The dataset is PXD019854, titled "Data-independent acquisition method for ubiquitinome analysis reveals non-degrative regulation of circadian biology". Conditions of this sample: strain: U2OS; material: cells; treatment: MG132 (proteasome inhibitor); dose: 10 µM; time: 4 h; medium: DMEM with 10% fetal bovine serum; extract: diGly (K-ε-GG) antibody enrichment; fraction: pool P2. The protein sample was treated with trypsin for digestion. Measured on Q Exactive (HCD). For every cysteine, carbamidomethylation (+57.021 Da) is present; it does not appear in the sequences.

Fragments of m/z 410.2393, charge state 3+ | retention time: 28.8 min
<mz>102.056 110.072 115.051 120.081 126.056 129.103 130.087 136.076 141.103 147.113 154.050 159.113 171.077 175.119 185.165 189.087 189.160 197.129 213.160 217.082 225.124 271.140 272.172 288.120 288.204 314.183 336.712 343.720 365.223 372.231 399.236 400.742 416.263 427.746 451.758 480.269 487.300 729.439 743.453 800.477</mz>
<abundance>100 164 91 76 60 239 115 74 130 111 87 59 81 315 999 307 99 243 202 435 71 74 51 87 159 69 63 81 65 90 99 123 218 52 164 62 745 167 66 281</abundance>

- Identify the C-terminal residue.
  Arginine, written R.

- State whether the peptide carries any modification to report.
  Yes, modified as follows: a diglycine remnant of ubiquitin on K6.

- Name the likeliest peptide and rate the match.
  {"LVSEAK(+114.04)AQLR": "confident, 99%"}

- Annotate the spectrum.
  102.056 E immonium; 175.119 y1; 185.165 a2; 189.087 int SE-CO; 213.160 b2; 217.082 int SE; 288.120 int SEA; 288.204 y2; 314.183 int AK(+114.04); 365.223 y5²⁺; 399.236 y3-NH3; 400.742 y6²⁺; 416.263 y3; 487.300 y4; 729.439 y5; 800.477 y6

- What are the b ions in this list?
  b2.